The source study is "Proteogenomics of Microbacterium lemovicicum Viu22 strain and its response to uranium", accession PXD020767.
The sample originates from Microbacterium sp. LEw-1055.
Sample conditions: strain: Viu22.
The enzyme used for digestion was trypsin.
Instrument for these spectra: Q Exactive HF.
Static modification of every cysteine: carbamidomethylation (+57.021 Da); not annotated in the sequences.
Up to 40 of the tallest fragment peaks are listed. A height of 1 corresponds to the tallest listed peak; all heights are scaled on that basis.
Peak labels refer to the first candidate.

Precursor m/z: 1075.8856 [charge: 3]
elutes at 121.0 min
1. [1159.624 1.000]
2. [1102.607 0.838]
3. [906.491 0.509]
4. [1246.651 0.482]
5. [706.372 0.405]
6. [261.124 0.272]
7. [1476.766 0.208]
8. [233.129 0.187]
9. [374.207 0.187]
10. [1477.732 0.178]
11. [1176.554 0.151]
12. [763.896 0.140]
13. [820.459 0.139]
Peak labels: y6 (706.372), y8 +SL (906.491), y10 +PV (1102.607), y11 +G (1159.624), y12 +S (1246.651), y14 +TE (1476.766), b12 (1176.554), int. PY-CO (233.129), int. PY (261.124), int. LPY (374.207)
Sequence: ELSSSASTSVNLPYLSLTESGPVSLSETITR [low]